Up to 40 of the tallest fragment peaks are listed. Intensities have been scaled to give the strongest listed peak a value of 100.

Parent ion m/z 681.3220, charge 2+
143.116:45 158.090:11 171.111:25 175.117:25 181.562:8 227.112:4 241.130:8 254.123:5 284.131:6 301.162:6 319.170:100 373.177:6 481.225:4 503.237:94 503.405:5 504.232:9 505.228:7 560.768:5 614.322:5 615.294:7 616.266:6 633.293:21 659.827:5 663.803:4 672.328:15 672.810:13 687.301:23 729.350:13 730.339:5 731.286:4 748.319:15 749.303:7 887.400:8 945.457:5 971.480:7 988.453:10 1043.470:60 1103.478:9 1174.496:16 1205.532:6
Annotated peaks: y1 +R (175.117), y3 +GS (319.170), y5 +AD (505.228), y6 +Q (633.293), y7 +D (748.319), y9^2 +TR (503.237), b2 +AV (171.111), b6 (614.322), b7 +D (729.350), b10 +QAD (1043.470), y1-NH3 (158.090), y3-H2O (301.162), y6-NH3 (616.266), y7-NH3 (731.286), y8-NH3 (887.400), y9-NH3 (988.453), y10-NH3 (1103.478), y11-NH3 (1174.496), a2 (143.116), prec-NH3^2 (672.810)
Possible identities:
- AVADTRDQADGSR: 0.99
Modified residues: none
Elemental formula: C52H88N20O23
Error: -2.7 ppm
Intensity explained: 77%
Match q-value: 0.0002
Source protein: Polymeric immunoglobulin receptor (PIGR, P01833)
Neutral mass: 1360.629 Da
Residues whose order the peaks leave open: A1-V2, A3-D4, T5-R6, A9-D10, G11-S12

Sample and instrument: Species sampled: Homo sapiens. Sample details: material: tear fluid; extract: endogenous peptides (10 kDa filtrate). Measurement was carried out with no protease digestion. Fragmentation by HCD; spectra measured on Orbitrap Eclipse.